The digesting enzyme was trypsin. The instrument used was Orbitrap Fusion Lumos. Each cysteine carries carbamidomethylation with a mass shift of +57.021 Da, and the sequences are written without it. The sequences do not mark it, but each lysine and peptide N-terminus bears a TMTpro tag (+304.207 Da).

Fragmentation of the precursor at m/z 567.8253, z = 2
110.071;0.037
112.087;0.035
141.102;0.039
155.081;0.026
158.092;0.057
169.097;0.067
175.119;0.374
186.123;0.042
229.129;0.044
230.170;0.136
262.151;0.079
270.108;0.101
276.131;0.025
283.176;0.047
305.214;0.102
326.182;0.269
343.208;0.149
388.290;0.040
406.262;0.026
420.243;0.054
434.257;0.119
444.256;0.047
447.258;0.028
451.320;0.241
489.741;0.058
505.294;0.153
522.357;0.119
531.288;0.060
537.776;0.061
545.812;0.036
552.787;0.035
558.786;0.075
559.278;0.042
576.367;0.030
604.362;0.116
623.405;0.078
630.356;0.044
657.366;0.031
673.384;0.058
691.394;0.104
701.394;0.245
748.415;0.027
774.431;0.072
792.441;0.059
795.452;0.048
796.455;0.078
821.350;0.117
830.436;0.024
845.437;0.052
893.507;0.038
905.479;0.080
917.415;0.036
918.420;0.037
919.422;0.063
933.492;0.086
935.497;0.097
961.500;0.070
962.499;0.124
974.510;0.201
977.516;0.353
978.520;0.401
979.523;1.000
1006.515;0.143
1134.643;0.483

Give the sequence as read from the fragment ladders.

The precursor ion (m/z 567.8253, charge 2+) has a neutral mass of 1133.636 Da.

Take water plus a proton (19.018) as the start and read the y series from the C-terminus:
y1 175.119: +156.101 = R
y3 343.208: +168.089 = possibly A + P (order not shown)
y4 444.256: +101.048 = T
y5 531.288: +87.032 = S
y6 630.356: +99.068 = V
y7 701.394: +71.038 = A
From the last y ion up to MH+: 433.25 = E with the terminal +304.21

In the b series, reading runs from the N-terminus and begins at a proton (1.007):
b1 434.257: +433.250 = E with the terminal +304.21
b2 505.294: +71.037 = A
b3 604.362: +99.068 = V
b4 691.394: +87.032 = S
b5 792.441: +101.047 = T
Last b ion to whole peptide (MH+, less water): 324.19 = a gap, not read here

Partial sequence: EAVST[gap 168.089]R.

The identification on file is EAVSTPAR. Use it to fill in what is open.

The gap of 168.089 is PA, calculated 168.090.
The whole peptide comes to 1133.637 Da, against 1133.636 measured.

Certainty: confident
Assigned peaks: imm(R-NH3) (112.087), y1-NH3 (158.092), y1 (175.119), y2-NH3 (229.129), whole tag (305.214), y3-NH3 (326.182), y3 (343.208), a1 (406.262), b1 (434.257), y4 (444.256), b2 (505.294), y5 (531.288), a3 (576.367), b3 (604.362), y6 (630.356), b4-H2O (673.384), b4 (691.394), y7 (701.394), b5-H2O (774.431), b5 (792.441), precursor (1134.643)